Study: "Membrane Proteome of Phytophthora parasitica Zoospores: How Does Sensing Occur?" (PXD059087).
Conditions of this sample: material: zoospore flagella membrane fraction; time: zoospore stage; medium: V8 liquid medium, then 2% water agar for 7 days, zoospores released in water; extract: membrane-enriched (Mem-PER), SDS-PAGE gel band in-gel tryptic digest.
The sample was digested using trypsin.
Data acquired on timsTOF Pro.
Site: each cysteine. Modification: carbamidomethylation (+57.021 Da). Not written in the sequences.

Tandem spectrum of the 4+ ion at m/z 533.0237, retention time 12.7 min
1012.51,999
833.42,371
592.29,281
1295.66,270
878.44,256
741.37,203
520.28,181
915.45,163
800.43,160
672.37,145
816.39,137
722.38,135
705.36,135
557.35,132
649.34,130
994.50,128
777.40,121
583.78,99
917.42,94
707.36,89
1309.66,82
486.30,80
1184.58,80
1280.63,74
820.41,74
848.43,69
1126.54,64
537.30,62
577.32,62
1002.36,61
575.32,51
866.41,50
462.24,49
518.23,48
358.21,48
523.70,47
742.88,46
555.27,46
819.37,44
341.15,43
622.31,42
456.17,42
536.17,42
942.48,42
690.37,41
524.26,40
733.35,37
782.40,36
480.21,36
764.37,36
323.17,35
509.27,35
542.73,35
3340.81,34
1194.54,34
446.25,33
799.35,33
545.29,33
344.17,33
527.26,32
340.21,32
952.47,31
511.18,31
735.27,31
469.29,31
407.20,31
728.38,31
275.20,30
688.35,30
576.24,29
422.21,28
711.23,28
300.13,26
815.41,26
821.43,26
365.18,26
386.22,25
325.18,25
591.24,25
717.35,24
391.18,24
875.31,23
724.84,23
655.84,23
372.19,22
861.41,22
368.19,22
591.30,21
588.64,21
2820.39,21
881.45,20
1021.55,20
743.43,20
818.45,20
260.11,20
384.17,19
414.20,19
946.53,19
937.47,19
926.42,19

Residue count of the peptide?
Its length is 20 residues.

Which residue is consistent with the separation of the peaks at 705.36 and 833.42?
Observed difference: 128.06. Matching residue: glutamine (Q). Residue mass: 128.06.

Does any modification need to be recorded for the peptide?
No, there is none to report.

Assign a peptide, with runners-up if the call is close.
KDYLQGQIGNPDGADAPNKK 99%

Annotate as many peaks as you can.
275.20 → y2
341.15 → internal PDGA
344.17 → b6-H2O(2+)
407.20 → b3
456.17 → internal PDGAD
486.30 → y4
520.28 → b4
555.27 → y11-NH3(2+)
557.35 → y5
583.78 → y12-NH3(2+)
592.29 → y12(2+)
672.37 → y6
705.36 → b6
741.37 → y15(2+)
782.40 → y8-H2O
800.43 → y8
815.41 → b7-H2O
816.39 → b7-NH3
833.42 → b7
915.45 → y9
994.50 → y10-H2O
1012.51 → y10
1126.54 → y11

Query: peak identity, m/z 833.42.
Peak at m/z 833.42, assigned b7: the first 7 residues (KDYLQGQ), charge 1+.

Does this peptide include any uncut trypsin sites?
Yes; the enzyme missed 2, after K1 and K19.

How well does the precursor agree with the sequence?
The error is +5.1 ppm, given a calculated m/z of 533.0210.

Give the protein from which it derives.
fructose-bisphosphate aldolase (AM588_10005786, A0A0W8DBU9), residues 307 to 326; it is shared, with other genes numbering 5.